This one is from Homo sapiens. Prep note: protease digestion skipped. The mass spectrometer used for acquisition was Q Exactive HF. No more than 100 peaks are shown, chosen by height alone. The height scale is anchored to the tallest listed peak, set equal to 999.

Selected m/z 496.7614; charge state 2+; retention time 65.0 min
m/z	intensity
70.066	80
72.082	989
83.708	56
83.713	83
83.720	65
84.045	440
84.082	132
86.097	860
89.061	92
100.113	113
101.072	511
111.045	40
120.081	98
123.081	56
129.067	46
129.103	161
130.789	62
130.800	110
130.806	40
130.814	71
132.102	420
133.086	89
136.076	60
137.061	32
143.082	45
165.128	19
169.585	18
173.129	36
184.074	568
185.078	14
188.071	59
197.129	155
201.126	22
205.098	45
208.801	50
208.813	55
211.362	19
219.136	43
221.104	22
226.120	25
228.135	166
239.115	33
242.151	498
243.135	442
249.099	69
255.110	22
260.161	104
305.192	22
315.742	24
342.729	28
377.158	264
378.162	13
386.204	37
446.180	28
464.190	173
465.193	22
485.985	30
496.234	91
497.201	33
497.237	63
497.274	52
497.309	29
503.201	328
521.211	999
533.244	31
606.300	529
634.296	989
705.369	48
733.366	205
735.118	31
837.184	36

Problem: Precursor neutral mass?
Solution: Mass (neutral) 991.508 Da, computed as (m/z − 1.00728) × 2.

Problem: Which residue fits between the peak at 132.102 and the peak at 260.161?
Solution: Gap: 128.059 | Match: glutamine (Q) | Residue mass: 128.059

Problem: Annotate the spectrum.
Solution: 132.102: y1, 260.161: y2, 249.099: b2, 377.158: b3, 464.190: b4, 521.211: b5, 634.296: b6, 733.366: b7, 242.151: y2-H2O, 243.135: y2-NH3, 446.180: b4-H2O, 503.201: b5-H2O, 84.045: a1, 221.104: a2, 606.300: a6, 705.369: a7, 228.135: int. VQ, 386.204: int. QSGI, 72.082: immonium V, 86.097: immonium L/I, 101.072: immonium Q, 378.162: b3 13C, 465.193: b4 13C

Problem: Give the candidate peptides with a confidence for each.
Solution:
- (pyro)-QHQSGIVQL, very strong, 99%

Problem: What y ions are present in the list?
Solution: y1 and y2.

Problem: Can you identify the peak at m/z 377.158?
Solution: The m/z 377.158 peak is b3, meaning the first 3 residues (QHQ), charge 1+.

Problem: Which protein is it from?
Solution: Angio-associated migratory cell protein (AAMP, Q13685), residues 356 to 364.